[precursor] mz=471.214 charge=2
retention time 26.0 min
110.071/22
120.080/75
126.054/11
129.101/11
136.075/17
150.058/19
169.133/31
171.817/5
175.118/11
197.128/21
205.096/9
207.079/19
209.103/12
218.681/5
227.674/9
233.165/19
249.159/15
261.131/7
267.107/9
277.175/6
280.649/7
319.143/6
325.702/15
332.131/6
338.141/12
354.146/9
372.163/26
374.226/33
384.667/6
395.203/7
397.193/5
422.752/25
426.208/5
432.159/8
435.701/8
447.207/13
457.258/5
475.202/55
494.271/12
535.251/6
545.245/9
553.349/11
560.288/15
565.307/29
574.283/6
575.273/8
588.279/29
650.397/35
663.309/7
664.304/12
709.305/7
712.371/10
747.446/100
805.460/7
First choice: AHEHIFGM (very high)
Mods: none | Formula: C42H60N12O11S | Calculated monoisotopic mass: 940.4225 Da | Share of listed intensity explained: 32% | Backbone bonds with an ion: 7 of 7 | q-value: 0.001 | Protein: Fumarylacetoacetase (FAH, P16930) | Residues: 221-228 | Precursor neutral mass: 940.413 Da
Matched peaks:
Imm-H: 110.071
Imm-F: 120.080
y1: 150.058
y2: 207.079
b2: 209.103
b3: 338.141
y3: 354.146
y7++: 435.701
a4: 447.207
b4: 475.202
a5: 560.288
b5: 588.279

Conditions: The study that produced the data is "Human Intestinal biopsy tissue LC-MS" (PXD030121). The biological source of the sample is Homo sapiens. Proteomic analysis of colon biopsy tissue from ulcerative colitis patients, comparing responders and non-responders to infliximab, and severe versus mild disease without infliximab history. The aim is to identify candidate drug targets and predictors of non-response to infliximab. Sample details: material: colon biopsy tissue; clinical group: severe ulcerative colitis; treatment: none (no infliximab history). Proteins were cut into peptides with trypsin. Instrument = Orbitrap Exploris 480; fragmentation = HCD.